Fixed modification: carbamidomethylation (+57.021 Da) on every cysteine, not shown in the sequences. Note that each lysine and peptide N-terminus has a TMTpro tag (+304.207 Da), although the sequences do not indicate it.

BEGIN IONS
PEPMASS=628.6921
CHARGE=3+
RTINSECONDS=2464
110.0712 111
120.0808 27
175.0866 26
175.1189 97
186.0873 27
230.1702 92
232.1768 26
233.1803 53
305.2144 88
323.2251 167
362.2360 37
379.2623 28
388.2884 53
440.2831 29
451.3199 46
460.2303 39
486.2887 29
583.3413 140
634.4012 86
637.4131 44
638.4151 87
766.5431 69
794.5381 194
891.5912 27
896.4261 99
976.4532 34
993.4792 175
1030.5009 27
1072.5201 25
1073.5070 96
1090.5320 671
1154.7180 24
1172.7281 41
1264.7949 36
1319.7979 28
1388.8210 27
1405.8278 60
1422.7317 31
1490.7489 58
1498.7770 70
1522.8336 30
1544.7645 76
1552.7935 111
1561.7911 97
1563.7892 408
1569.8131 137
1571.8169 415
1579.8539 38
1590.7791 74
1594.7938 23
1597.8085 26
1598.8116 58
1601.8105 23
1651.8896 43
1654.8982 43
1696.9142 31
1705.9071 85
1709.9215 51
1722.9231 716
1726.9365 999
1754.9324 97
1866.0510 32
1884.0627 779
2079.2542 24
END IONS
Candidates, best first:
#1 GKPPPSFSW[+15.9949]TR (leaning, 75%)
Neutral mass: 1883.054 Da
Peaks accounted for: 1884.0627 p, 1090.5320 y9, 794.5381 b2, 993.4792 y8, 896.4261 y7, 175.1189 y1, 1073.5070 y9-NH3, 305.2144 cleaved tag, 766.5431 a2, 1172.7281 b6, 460.2303 y3-H2O, 362.2360 b1, 976.4532 y8-NH3, 1522.8336 y10, 1319.7979 b7, 891.5912 b3, 1388.8210 b8-H2O, 120.0808 imm. F, 1072.5201 y9-H2O, 1154.7180 b6-H2O

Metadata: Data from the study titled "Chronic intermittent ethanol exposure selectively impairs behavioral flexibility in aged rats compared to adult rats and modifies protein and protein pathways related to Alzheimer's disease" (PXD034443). Source organism: Rattus norvegicus. Conditions of this sample: material: hippocampus; time: aged (70 weeks old at start); tmt mix: ethanol gavage and water gavage rats; fraction: 5. The protease here was trypsin. Measured on Q Exactive HF.